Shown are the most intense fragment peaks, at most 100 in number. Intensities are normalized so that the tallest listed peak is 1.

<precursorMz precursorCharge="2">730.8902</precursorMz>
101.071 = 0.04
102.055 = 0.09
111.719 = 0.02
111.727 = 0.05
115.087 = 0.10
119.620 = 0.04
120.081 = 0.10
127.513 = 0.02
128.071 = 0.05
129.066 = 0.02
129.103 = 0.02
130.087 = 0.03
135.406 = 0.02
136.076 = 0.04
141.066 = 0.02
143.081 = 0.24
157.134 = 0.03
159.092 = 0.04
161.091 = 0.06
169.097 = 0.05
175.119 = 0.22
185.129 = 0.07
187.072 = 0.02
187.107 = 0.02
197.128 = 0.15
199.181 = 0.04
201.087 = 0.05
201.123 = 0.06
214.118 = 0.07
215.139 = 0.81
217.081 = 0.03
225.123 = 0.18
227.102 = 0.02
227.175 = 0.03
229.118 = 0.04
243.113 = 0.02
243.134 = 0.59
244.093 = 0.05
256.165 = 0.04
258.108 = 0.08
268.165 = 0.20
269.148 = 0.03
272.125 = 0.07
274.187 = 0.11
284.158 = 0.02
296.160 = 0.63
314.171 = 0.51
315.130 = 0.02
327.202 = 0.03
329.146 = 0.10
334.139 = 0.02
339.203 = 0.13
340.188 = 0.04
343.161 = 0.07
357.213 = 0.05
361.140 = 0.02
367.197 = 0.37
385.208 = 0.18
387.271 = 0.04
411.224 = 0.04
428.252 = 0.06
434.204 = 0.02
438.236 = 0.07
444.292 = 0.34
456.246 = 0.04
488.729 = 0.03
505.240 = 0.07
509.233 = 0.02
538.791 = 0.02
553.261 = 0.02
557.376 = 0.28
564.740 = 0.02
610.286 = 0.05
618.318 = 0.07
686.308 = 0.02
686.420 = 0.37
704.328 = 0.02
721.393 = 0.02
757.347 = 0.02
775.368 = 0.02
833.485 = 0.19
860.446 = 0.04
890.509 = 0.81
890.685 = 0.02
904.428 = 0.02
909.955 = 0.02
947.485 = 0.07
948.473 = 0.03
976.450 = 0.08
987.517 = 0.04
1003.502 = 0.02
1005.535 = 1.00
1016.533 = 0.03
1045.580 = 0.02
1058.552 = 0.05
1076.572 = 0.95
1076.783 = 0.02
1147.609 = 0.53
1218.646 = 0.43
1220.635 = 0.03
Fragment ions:
101.071: Imm-Q
102.055: Imm-E
120.081: Imm-F
157.134: a2
175.119: y1
185.129: b2
274.187: y2
296.160: b3-H2O
314.171: b3
315.130: int. QEG
329.146: int. AEQ
334.139: int. EGF
387.271: y3
444.292: y4
553.261: b5-H2O
557.376: y5
610.286: b6-H2O
686.420: y6
757.347: b7-H2O
775.368: b7
833.485: y7
890.509: y8
1147.609: y10
Leading candidate: LAEQEGFELGLVR (prob. 99%)
Formula: C65H105N17O21 | Theoretical neutral mass: 1459.7671 Da | Precursor error: -0.9 ppm | Bonds covered: 10 of 12 | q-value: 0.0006 | Termini: one end was not made by the enzyme

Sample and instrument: The proteins underwent trypsin digestion. These are HCD spectra acquired on Q Exactive.